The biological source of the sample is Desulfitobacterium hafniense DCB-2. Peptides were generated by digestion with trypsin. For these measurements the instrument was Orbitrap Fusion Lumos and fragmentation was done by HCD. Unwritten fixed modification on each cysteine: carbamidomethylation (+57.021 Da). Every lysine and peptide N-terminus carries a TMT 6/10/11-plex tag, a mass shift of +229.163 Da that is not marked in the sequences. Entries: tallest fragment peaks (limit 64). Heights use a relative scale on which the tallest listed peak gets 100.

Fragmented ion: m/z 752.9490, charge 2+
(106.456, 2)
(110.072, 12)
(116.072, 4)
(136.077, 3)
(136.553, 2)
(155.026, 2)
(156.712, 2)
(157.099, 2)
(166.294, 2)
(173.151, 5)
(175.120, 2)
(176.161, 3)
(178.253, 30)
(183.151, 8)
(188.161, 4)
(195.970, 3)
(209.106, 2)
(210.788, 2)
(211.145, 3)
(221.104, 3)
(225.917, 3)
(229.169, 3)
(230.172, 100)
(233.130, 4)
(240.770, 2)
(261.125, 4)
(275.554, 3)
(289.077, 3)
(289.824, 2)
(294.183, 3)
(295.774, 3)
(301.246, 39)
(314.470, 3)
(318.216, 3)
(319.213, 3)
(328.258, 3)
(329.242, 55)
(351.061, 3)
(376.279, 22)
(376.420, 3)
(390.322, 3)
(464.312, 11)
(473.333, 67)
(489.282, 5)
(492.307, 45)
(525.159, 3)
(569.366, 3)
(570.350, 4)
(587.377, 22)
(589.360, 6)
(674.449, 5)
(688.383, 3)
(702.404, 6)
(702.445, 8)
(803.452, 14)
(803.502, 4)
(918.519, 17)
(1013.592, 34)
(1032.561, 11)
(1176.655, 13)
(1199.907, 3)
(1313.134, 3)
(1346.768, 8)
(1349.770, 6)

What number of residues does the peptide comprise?
The peptide is 9 residues long.

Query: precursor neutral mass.
With 1.00728 as the proton mass, (m/z − 1.00728) × 2 = 1503.883 Da.

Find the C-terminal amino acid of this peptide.
K (lysine).

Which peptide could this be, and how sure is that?
VYPITDNPK, probability 0.99

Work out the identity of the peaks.
| m/z | ion |
|---|---|
| 230.172 | intact tag |
| 473.333 | y2+ |
| 329.242 | b1+ |
| 492.307 | b2+ |
| 301.246 | a1+ |
| 1013.592 | y7+ |
| 587.377 | y3+ |
| 376.279 | y1+ |
| 918.519 | b6+ |
| 803.452 | y5+ |
| 1176.655 | y8+ |
| 464.312 | a2+ |
| 1032.561 | b7+ |
| 183.151 | internal-PI-CO |
| 702.445 | b4+ |
| 702.404 | y4+ |
| 589.360 | b3+ |
| 674.449 | a4+ |
| 570.350 | y3-NH3+ |
| 261.125 | internal-YP |
| 233.130 | internal-YP-CO |
| 211.145 | internal-PI |
| 569.366 | y3-H2O+ |
| 136.077 | Imm-Y |

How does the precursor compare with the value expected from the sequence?
A theoretical m/z of 752.9424 puts the error at +8.7 ppm.

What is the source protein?
Ribosome maturation factor RimM (rimM, Q24UA8), residues 21 to 29.

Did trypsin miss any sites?
None were missed.